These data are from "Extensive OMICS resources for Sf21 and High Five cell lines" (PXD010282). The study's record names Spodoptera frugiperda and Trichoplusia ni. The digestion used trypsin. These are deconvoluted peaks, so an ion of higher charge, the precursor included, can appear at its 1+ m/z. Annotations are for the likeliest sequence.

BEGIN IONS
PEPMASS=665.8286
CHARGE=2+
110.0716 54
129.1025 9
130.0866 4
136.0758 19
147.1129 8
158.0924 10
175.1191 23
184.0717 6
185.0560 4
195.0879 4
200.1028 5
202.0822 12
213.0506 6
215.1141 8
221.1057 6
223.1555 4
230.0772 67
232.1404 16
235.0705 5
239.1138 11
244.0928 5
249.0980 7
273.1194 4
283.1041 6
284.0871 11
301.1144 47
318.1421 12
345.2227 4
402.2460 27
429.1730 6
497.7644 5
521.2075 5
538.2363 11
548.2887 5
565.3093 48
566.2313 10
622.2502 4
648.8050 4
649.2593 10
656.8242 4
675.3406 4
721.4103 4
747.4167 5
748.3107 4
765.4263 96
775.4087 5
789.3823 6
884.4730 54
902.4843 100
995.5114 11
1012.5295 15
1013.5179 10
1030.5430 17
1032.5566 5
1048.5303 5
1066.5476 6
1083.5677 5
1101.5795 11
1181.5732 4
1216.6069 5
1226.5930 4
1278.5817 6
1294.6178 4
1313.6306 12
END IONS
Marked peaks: 175.12 is y1+, 232.14 is y2+, 345.22 is y3+, 402.25 is y4+, 565.31 is y5+, 765.43 is y7+, 902.48 is y8+, 1030.54 is y9+, 1101.58 is y10+, 1216.61 is y11+, 230.08 is b2+, 301.11 is b3+, 429.17 is b4+, 566.23 is b5+, 158.09 is y1-NH3+, 215.11 is y2-NH3+, 747.42 is y7-H2O+, 884.47 is y8-H2O+, 1012.53 is y9-H2O+, 1013.52 is y9-NH3+, 1083.57 is y10-H2O+, 213.05 is b2-NH3+, 283.10 is b3-H2O+, 284.09 is b3-NH3+, 202.08 is a2+, 273.12 is a3+, 538.24 is a5+, 656.82 is precursor-H2O++, 200.10 is int AQ, 239.11 is int HT, 110.07 is imm H, 136.08 is imm Y
Hits:
#1 NDAQHTVYGIGR: 0.99
Monoisotopic mass: 1329.6426 Da
Matched intensity: 80%
Precursor neutral mass: 1329.643 Da